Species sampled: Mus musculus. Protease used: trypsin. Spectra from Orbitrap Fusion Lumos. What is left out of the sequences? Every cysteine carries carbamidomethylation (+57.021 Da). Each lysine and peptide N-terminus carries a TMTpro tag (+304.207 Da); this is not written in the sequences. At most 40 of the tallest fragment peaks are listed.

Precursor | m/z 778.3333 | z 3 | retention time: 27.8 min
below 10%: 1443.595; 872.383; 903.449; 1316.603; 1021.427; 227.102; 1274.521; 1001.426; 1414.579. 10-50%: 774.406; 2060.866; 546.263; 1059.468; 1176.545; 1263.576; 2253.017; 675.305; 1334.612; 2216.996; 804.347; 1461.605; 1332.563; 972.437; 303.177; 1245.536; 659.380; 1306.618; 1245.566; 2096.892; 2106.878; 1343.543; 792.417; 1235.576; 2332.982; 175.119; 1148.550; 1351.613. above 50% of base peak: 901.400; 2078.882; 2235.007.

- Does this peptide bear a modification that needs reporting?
  Yes, it bears phosphorylation on S3.

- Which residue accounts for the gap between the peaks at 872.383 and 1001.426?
  The residue mass of glutamate (E) is 129.043, which matches the gap of 129.043.

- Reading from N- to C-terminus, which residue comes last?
  Arginine (R)

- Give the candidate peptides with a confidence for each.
  RES[+79.9663]DESGESAPEEGGEGAR [99%]

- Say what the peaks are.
  175.119 -> y1, 303.177 -> y3, 546.263 -> y6, 675.305 -> y7, 804.347 -> y8, 901.400 -> y9, 972.437 -> y10, 1059.468 -> y11, 1245.536 -> y13, 1332.563 -> y14, 1461.605 -> y15, 872.383 -> b4, 1001.426 -> b5, 1274.521 -> b8, 1443.595 -> y15-H2O, 659.380 -> b3-H3PO4, 774.406 -> b4-H3PO4, 903.449 -> b5-H3PO4, 1176.545 -> b8-H3PO4, 1263.576 -> b9-H3PO4, 1343.543 -> b9-H2O, 1334.612 -> b10-H3PO4, 1414.579 -> b10-H2O, 2332.982 -> precursor, 227.102 -> internal PE

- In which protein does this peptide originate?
  Autophagy-related protein 9A (Atg9a, Q68FE2), residues 733 to 751.

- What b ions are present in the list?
  b4, b5 and b8.

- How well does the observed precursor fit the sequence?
  Compared with the calculated m/z (778.3332), the error amounts to +0.2 ppm.

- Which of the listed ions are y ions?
  y1, y3, y6, y7, y8, y9, y10, y11, y13, y14 and y15.